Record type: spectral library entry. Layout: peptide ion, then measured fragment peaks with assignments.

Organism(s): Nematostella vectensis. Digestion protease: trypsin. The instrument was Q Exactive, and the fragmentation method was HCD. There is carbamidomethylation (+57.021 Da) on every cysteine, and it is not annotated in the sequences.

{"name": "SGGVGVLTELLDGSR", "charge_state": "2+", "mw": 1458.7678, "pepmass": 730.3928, "msms": {"101.071": 106, "110.071": 685, "120.081": 321, "129.102": 354, "133.043": 108, "136.075": 252, "147.113": 110, "157.134": 68, "159.092": 161, "162.022": 48, "175.119": [44, "y1"], "179.048": 278, "186.087": 108, "199.108": 49, "199.180": 43, "200.139": 170, "201.123": 87, "202.082": [251, "b3"], "209.103": 98, "215.139": 43, "227.102": 184, "228.134": 160, "229.118": 82, "244.165": 73, "250.085": 113, "273.155": [193, "a4"], "285.134": 231, "301.152": [47, "b4"], "319.172": [281, "y3"], "322.187": 188, "337.197": 165, "340.154": 137, "355.197": 94, "356.171": 80, "358.171": [160, "b5"], "365.193": 999, "429.248": [79, "a6"], "434.200": [99, "y4"], "439.228": [103, "b6-H2O"], "457.240": [125, "b6"], "469.254": 97, "484.266": 125, "501.174": 46, "503.262": 289, "512.261": 487, "547.285": [48, "y5"], "556.289": 45, "574.299": 185, "599.291": 186, "608.271": 104, "660.365": [110, "y6"], "673.789": 97, "678.971": 73, "679.307": 125, "685.646": 44, "687.383": 203, "712.370": 82, "713.364": 89, "789.407": [116, "y7"], "857.419": 142, "890.452": [370, "y8"], "1003.539": [381, "y9"], "1102.608": [93, "y10"], "1159.633": [280, "y11"]}}
Conf.: 99%

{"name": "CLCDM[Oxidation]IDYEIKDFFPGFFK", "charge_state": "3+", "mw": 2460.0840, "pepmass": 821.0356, "msms": {"173.129": 39, "175.119": 82, "183.112": 79, "183.150": 34, "199.180": 39, "201.106": 45, "201.123": 37, "211.144": 38, "217.082": 36, "226.119": 29, "228.134": 49, "229.100": 111, "243.135": [29, "int EI"], "246.127": [999, "a2"], "263.069": [40, "int DM[Oxidation]"], "270.180": 28, "272.124": 35, "274.121": [204, "b2"], "294.181": [122, "y2"], "327.204": 31, "339.202": 31, "343.140": 42, "423.100": [92, "int CDM[Oxidation]"], "434.152": [90, "b3"], "549.182": [28, "b4"], "572.352": 277, "595.324": [389, "y5"], "623.338": [80, "y10++"], "651.208": 42, "685.436": 87, "742.395": [100, "y6"], "743.389": 38, "751.873": 40, "769.385": [44, "y12++"], "779.590": 32, "867.976": 29, "889.445": [171, "y7"], "897.414": 35, "905.510": 89, "920.504": 39, "938.970": 36, "956.951": [28, "y15++"], "957.476": 31, "976.018": 28, "995.494": 34, "1004.472": [188, "y8"], "1005.493": 90, "1014.967": 32, "1015.491": 31, "1053.996": 43, "1062.500": 99, "1063.002": 143, "1093.538": 30, "1094.495": [41, "y17++"], "1094.986": 184, "1103.542": 30, "1119.607": 28, "1132.577": [156, "y9"], "1138.571": 30, "1159.316": 29, "1195.611": 34, "1245.647": [45, "y10"], "1258.614": 40, "1652.779": [30, "y13"]}}
Conf.: 99%

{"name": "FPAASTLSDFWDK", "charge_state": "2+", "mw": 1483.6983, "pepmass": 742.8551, "msms": {"104.053": 93, "110.072": 227, "120.081": [999, "immonium F"], "129.102": [394, "y1-H2O"], "130.065": 96, "130.086": [183, "y1-NH3"], "133.043": 38, "133.086": 103, "136.076": 233, "141.102": [254, "int PA-CO"], "147.113": [370, "y1"], "157.097": 66, "159.092": [219, "immonium W"], "169.097": [453, "int PA"], "175.119": 59, "185.165": 197, "197.128": 88, "198.087": 59, "199.181": 67, "201.124": [72, "int LS"], "213.160": 72, "217.134": [476, "a2"], "218.059": 65, "225.099": 69, "226.082": 104, "227.176": 39, "229.119": 52, "233.165": 99, "240.134": [420, "int PAA"], "242.150": 72, "243.109": 107, "245.129": [463, "b2"], "247.144": 76, "261.159": 73, "262.140": [282, "y2"], "278.154": 63, "285.155": 121, "309.156": 68, "316.166": [360, "b3"], "327.166": [101, "int PAAS"], "345.156": 91, "359.207": [150, "a4"], "373.150": 165, "387.203": [223, "b4"], "448.221": [186, "y3"], "466.232": 82, "486.232": 71, "516.280": 113, "595.287": [245, "y4"], "651.308": 68, "660.321": [75, "y12-H2O++"], "669.321": [317, "y12++"], "710.314": [79, "y5"], "797.349": [256, "y6"], "804.871": 60, "805.368": 67, "876.449": 210, "890.422": [64, "b9"], "910.435": [172, "y7"], "1011.475": [196, "y8"], "1098.509": [352, "y9"], "1169.542": [300, "y10"], "1240.582": [369, "y11"], "1272.593": 93}}
Conf.: 99%

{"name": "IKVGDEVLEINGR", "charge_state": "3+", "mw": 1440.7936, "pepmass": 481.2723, "msms": {"102.055": [150, "immonium E"], "104.053": 41, "110.072": 130, "115.087": 37, "120.081": 157, "129.102": 385, "136.076": 59, "147.113": 52, "158.092": [58, "y1-NH3"], "159.113": 70, "169.134": 49, "175.119": [108, "y1"], "183.149": 37, "185.164": 46, "197.128": 137, "201.123": [51, "int EV-CO"], "215.114": [40, "y2-NH3"], "215.139": [156, "int LE-CO"], "217.137": 52, "228.134": [35, "int IN"], "229.118": [42, "int EV"], "232.140": [131, "y2"], "242.186": [76, "b2"], "243.134": [184, "int LE"], "245.077": [53, "int DE"], "256.167": 46, "269.107": 37, "272.123": [56, "int VGD"], "302.098": [57, "int GDE"], "312.129": 55, "329.156": [159, "y3-NH3"], "341.254": [42, "b3"], "346.183": [431, "y3"], "351.201": [39, "y6++"], "357.152": 40, "357.213": 62, "373.171": 37, "382.208": 36, "383.154": 39, "401.167": [157, "int VGDE"], "459.267": [849, "y4"], "472.240": 47, "500.234": 71, "513.301": [41, "b5"], "514.251": [55, "y9-NH3++"], "529.265": 51, "557.256": 96, "570.299": [163, "y5-H2O"], "571.293": 54, "588.310": [999, "y5"], "614.350": [35, "a6"], "624.334": [46, "b6-H2O"], "628.330": 96, "642.345": [221, "b6"], "656.318": 58, "664.867": [35, "y12++"], "665.372": [41, "y12++ isotope"], "701.393": [534, "y6"], "713.421": [51, "a7"], "718.406": 49, "723.406": [44, "b7-H2O"], "741.413": [352, "b7"], "854.505": [57, "b8"], "983.535": [50, "b9"]}}
Conf.: 99%

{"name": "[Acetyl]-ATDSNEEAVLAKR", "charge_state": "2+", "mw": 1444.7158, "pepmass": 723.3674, "msms": {"101.071": 250, "102.055": [159, "immonium E"], "110.071": 337, "114.055": [148, "b1"], "129.102": 893, "130.065": 187, "130.086": 227, "131.118": 204, "136.076": 188, "147.113": 356, "159.092": 574, "175.119": [798, "y1"], "197.092": [169, "b2-H2O"], "215.103": [205, "b2"], "215.139": 220, "217.082": 364, "225.123": 144, "242.150": 999, "258.145": 226, "275.171": 165, "303.214": [276, "y2"], "304.114": [142, "int TDS"], "312.118": [302, "b3-H2O"], "318.144": 191, "330.130": [217, "b3"], "331.125": 136, "374.252": [354, "y3"], "487.336": [420, "y4"], "530.341": 207, "545.734": 160, "558.808": [231, "y10++"], "559.302": 158, "581.631": 235, "581.966": 358, "582.300": 463, "586.402": [240, "y5"], "601.257": 350, "603.257": 151, "616.314": [174, "y11++"], "631.246": 135, "643.423": 160, "657.440": [520, "y6"], "658.331": [135, "y12-NH3++"], "660.244": [189, "b6"], "666.840": [201, "y12++"], "667.338": [201, "y12++ isotope"], "671.334": 219, "703.396": 163, "705.333": 152, "714.858": [522, "p-NH3++"], "715.347": 381, "730.458": 262, "786.480": [546, "y7"], "816.481": 163, "827.349": 292, "915.534": [258, "y8"], "916.522": 225, "926.429": 144, "927.437": 245, "953.527": 208, "1029.569": [322, "y9"], "1090.456": 590, "1116.594": [355, "y10"], "1203.540": 192}}
Conf.: 99%